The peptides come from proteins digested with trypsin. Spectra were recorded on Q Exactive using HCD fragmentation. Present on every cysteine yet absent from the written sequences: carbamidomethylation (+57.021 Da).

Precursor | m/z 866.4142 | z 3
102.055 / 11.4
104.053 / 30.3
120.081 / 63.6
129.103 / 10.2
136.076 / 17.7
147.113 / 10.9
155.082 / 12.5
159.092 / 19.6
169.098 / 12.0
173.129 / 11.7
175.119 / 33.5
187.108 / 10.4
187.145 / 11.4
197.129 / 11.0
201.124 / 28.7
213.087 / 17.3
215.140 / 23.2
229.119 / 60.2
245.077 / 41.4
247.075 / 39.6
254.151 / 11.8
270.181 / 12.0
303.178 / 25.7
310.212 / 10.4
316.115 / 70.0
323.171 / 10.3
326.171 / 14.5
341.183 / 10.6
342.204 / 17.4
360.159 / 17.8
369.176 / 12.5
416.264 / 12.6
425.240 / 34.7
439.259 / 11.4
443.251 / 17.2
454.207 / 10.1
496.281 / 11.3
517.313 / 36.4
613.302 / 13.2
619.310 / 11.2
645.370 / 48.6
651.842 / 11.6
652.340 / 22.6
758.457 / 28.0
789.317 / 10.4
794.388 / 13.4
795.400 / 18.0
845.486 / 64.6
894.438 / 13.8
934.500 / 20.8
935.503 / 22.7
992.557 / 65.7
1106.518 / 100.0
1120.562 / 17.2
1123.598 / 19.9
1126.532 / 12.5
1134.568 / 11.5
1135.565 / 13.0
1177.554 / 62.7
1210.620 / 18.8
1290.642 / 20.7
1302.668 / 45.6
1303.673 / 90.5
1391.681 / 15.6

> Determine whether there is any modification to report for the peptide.
No.

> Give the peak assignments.
175.12 y1
303.18 y2
416.26 y3
517.31 y4
645.37 y5
758.46 y6
845.49 y7
992.56 y8
1123.60 y9
1210.62 y10
247.08 b2
360.16 b3
613.30 b6
795.40 b8-H2O
254.15 PGV internal
326.17 DLP internal
341.18 PGVS internal
104.05 immonium M
120.08 immonium F

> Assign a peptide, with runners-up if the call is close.
MDLPGVSIADDGDTSMFSLQTIQR
Confidence: confident

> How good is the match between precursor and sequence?
Compared with the calculated m/z (866.4122), the error amounts to +2.3 ppm.

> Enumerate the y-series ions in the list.
y1, y2, y3, y4, y5, y6, y7, y8, y9 and y10.

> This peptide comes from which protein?
pre-rRNA 2'-O-ribose RNA methyltransferase FTSJ3 (FTSJ3, Q5ZKM1, Gallus gallus), residues 403 to 426.